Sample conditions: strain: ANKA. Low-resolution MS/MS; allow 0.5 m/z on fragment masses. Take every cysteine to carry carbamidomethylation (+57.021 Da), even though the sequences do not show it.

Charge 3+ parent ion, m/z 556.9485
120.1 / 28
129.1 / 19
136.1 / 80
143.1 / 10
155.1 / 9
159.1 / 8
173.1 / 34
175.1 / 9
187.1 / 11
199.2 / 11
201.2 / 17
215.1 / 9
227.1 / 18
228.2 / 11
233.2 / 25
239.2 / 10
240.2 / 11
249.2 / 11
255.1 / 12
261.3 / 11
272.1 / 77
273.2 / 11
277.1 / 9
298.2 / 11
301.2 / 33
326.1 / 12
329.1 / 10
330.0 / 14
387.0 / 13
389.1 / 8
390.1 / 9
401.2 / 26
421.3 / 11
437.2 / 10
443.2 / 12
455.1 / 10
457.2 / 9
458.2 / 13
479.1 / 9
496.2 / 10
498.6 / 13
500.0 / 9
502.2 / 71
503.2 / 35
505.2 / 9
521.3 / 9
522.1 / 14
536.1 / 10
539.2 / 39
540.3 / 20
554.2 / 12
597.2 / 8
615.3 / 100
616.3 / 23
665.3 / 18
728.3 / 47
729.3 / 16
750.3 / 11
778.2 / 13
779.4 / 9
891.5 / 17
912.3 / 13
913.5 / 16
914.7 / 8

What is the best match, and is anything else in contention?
{"FLEDCLYLLTEPR": "high"}

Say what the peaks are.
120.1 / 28 F immonium
129.1 / 19 unknown
136.1 / 80 Y immonium
143.1 / 10 unknown
155.1 / 9 unknown
159.1 / 8 unknown
173.1 / 34 unknown
175.1 / 9 y1
187.1 / 11 unknown
199.2 / 11 unknown
201.2 / 17 unknown
215.1 / 9 unknown
227.1 / 18 unknown
228.2 / 11 unknown
233.2 / 25 a2
239.2 / 10 unknown
240.2 / 11 unknown
249.2 / 11 unknown
255.1 / 12 y2-NH3
261.3 / 11 unknown
272.1 / 77 y2
273.2 / 11 unknown
277.1 / 9 unknown
298.2 / 11 unknown
301.2 / 33 unknown
326.1 / 12 unknown
329.1 / 10 unknown
330.0 / 14 unknown
387.0 / 13 unknown
389.1 / 8 unknown
390.1 / 9 b3
401.2 / 26 y3
421.3 / 11 unknown
437.2 / 10 unknown
443.2 / 12 unknown
455.1 / 10 unknown
457.2 / 9 unknown
458.2 / 13 unknown
479.1 / 9 unknown
496.2 / 10 unknown
498.6 / 13 unknown
500.0 / 9 unknown
502.2 / 71 y4
503.2 / 35 unknown
505.2 / 9 b4
521.3 / 9 unknown
522.1 / 14 unknown
536.1 / 10 unknown
539.2 / 39 unknown
540.3 / 20 unknown
554.2 / 12 unknown
597.2 / 8 unknown
615.3 / 100 y5
616.3 / 23 y5 13C
665.3 / 18 b5
728.3 / 47 y6
729.3 / 16 y6 13C
750.3 / 11 unknown
778.2 / 13 b6
779.4 / 9 unknown
891.5 / 17 y7
912.3 / 13 unknown
913.5 / 16 unknown
914.7 / 8 unknown

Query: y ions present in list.
y1, y2, y3, y4, y5, y6 and y7.

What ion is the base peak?
Peak at m/z 615.3, assigned y5: the last 5 residues (LTEPR), charge 1+.

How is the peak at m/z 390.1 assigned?
The peak at m/z 390.1 belongs to b3, i.e. the first 3 residues (FLE), charge 1+.